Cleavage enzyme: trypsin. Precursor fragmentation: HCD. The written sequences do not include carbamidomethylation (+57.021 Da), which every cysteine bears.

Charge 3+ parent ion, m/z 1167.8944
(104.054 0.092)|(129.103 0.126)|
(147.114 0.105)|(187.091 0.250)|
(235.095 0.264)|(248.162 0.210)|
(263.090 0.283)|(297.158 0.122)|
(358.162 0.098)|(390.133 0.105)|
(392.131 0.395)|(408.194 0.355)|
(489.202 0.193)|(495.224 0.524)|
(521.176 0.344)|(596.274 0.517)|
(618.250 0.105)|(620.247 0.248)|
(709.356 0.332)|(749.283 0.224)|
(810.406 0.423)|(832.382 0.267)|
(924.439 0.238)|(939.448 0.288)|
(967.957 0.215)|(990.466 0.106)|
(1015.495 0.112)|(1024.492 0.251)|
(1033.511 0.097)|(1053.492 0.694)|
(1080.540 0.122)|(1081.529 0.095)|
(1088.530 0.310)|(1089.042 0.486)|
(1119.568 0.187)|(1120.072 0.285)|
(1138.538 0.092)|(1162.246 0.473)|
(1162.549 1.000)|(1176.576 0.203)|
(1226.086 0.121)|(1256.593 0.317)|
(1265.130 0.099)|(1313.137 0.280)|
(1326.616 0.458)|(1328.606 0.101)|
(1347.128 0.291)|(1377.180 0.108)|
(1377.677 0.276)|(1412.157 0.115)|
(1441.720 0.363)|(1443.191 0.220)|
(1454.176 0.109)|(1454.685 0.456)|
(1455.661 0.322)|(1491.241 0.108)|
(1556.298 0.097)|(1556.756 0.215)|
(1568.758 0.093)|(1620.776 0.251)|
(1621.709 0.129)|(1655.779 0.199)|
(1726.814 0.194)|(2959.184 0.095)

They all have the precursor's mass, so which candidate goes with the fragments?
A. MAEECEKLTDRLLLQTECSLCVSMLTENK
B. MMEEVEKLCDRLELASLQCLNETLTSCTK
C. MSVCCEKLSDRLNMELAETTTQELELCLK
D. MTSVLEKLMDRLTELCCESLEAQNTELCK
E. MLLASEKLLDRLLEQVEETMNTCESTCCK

The peptide is MMEEVEKLCDRLELASLQCLNETLTSCTK (B). Match counts for b and y ions: 2 for A, 28 for B, 2 for C, 1 for D and 1 for E.

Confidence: near certain
Fragment matches:
* 104.054 = imm M
* 129.103 = y1-H2O
* 147.114 = y1
* 235.095 = a2
* 248.162 = y2
* 263.090 = b2
* 358.162 = internal-EEV
* 390.133 = internal-MEE
* 392.131 = b3
* 408.194 = y3
* 489.202 = internal-MEEV
* 495.224 = y4
* 521.176 = b4
* 596.274 = y5
* 620.247 = b5
* 709.356 = y6
* 749.283 = b6
* 810.406 = y7
* 832.382 = b13²⁺
* 924.439 = b15²⁺
* 939.448 = y8
* 967.957 = b16²⁺
* 990.466 = b8
* 1015.495 = b17-H2O²⁺
* 1024.492 = b17²⁺
* 1053.492 = y9
* 1088.530 = b18²⁺
* 1176.576 = y20²⁺
* 1256.593 = y21²⁺
* 1313.137 = y22²⁺
* 1326.616 = y11
* 1377.180 = y23²⁺
* 1377.677 = y23²⁺ iso1
* 1441.720 = y24²⁺
* 1454.685 = y12
* 1491.241 = y25²⁺